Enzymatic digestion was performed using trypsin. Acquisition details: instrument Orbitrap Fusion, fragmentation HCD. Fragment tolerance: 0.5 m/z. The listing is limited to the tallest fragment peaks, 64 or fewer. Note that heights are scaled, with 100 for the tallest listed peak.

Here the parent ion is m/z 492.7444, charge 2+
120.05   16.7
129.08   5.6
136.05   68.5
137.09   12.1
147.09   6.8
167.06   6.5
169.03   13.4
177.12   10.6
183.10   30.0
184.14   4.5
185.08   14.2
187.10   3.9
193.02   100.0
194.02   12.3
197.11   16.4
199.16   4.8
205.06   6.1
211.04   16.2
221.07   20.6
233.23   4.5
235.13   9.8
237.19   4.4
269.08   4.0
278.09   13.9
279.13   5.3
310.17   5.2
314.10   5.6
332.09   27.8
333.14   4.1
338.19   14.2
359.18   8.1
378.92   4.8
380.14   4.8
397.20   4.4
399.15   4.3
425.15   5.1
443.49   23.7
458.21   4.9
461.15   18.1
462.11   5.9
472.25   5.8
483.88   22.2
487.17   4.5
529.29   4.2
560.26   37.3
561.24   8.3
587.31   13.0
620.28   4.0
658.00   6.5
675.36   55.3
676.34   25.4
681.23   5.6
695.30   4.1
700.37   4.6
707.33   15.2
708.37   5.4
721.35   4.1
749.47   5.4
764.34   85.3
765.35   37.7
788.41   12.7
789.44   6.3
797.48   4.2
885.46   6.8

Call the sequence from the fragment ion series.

With m/z 492.7444 and charge 2+, the precursor has a neutral mass of 983.474 Da.

y ladder, starting at 19.018 for water plus a proton, read from the C-terminus:
y(n) 185.08: +166.06 = an open gap
y(n) 332.09: +147.01 = F
y(n) 461.15: +129.06 = E
y(n) 560.26: +99.11 = V
y(n) 707.33: +147.07 = F
y(n) 764.34: +57.01 = G
End of the y ladder to MH+: 220.14 = tentatively G + Y, order unknown

b series, N-terminal end first, starting from the mass of a proton (1.007):
b2 221.07: +220.06 = tentatively G + Y, order unknown
b3 278.09: +57.02 = G
b4 425.15: +147.06 = F

Reading, N- to C-terminus: [220.06]GFVEF[166.06] (unresolved stretches are given as masses).

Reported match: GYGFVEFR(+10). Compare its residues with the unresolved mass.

220.06 = GY (calculated 220.085)
166.06 = R(+10) (calculated 166.109)
Total: 983.474 Da calculated, 983.474 Da from the precursor.

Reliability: confident
Assignments: immonium F 120.05, immonium Y 136.05, y1-H2O 167.06, y1 185.08, a2 193.02, b2 221.07, b3 278.09, y2-H2O 314.10, y2 332.09, b4 425.15, y3 461.15, y3 13C 462.11, precursor-H2O++ 483.88, y4 560.26, y4 13C 561.24, y5 707.33, y5 13C 708.37, y6 764.34, y6 13C 765.35